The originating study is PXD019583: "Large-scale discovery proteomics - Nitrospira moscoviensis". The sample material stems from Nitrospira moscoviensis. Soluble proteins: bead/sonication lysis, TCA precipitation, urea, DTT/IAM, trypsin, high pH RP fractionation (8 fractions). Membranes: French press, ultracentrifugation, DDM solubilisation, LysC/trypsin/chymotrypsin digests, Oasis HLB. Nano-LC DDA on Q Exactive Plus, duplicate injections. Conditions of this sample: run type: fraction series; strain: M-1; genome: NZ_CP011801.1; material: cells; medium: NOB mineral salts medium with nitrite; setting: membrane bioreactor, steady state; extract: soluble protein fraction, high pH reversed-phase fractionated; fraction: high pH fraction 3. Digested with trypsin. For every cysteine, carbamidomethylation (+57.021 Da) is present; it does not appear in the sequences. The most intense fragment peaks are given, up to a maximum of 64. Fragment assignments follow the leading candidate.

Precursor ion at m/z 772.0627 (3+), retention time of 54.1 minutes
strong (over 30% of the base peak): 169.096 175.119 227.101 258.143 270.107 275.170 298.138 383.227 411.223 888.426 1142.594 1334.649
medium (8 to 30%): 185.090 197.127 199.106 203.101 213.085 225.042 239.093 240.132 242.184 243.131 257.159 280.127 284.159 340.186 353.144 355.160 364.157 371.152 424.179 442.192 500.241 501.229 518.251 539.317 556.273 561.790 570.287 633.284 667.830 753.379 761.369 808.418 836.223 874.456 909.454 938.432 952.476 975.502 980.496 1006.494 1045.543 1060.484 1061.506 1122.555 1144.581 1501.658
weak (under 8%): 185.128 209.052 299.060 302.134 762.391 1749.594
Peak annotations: 275.170 y2 +QK, 518.251 y4 +QD, 633.284 y5 +D, 761.369 y6 +K, 874.456 y7 +L, 975.502 y8 +T, 561.790 y9++ +F, 1334.649 y11 +PD, 667.830 y11++, 888.426 y16++, 952.476 y17++ +K, 169.096 b2 +AP, 298.138 b3 +E, 411.223 b4 +I, 539.317 b5 +K, 808.418 b8 +PGD, 909.454 b9 +T, 980.496 b10 +A, 257.159 y2-H2O, 258.143 y2-NH3, 500.241 y4-H2O, 501.229 y4-NH3, 280.127 b3-H2O, 383.227 a4, 185.090 internal-PD-CO, 199.106 internal-PE-CO, 213.085 internal-PD, 227.101 internal-PE, 242.184 internal-IK, 243.131 internal-EI, 270.107 internal-PGD, 340.186 internal-PEI, 371.152 internal-PGDT, 442.192 internal-PGDTA
Sequence: APEIKPGDTAPDFTLKDQDQK
Match confidence: good
Modified residues: none; Chemical formula: C101H160N26O36; Monoisotopic mass: 2313.1489 Da; Precursor mass error: +7.5 ppm; Explained intensity: 69%; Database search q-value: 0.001; From protein: Peroxiredoxin (bcp2, A0A0K2GIB3); Order not fixed by the main ion series: A1-P2, P6-D8, P11-D12, Q18-D19, Q20-K21